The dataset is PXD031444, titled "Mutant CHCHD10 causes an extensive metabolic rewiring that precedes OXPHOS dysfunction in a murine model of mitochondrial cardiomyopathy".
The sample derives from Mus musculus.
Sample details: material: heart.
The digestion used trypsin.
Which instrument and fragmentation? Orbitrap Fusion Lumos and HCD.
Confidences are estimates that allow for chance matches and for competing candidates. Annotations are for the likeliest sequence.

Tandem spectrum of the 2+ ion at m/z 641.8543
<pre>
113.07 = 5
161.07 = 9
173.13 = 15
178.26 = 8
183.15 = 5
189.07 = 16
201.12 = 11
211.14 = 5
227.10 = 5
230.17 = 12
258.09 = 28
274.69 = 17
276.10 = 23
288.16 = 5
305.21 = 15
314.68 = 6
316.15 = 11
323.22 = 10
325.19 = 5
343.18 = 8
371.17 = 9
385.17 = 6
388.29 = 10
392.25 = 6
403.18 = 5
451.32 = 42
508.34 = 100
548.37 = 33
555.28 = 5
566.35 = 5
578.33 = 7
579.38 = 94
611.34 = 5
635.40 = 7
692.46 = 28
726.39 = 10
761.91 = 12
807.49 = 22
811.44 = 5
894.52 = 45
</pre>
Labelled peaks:
451.32 → y(1) +K(+304.21)
508.34 → y(2) +G
579.38 → y(3) +A
692.46 → y(4) +L
807.49 → y(5) +D
894.52 → y(6) +S
189.07 → b(2) +GM
276.10 → b(3) +S
258.09 → b(3)-H2O
371.17 → b(4)-H2O
161.07 → a(2)
173.13 → int(SI-CO)
201.12 → int(SI)
288.16 → int(SIS)
316.15 → int(ISD)
403.18 → int(SISD)
305.21 → tag ion
Putative peptide: GMSISDLAGK(+304.21) (very strong)
Mods: a TMTpro tag on K10; Monoisotopic mass: 1281.6923 Da; Explained intensity: 71%; Cleavages seen: 8 of 9; Protein: MICOS complex subunit Mic60 (Immt, Q8CAQ8); Location: 385-394; Protein's organism: Mus musculus; Observed mass: 1281.694 Da; Residues whose order the peaks leave open: G1-M2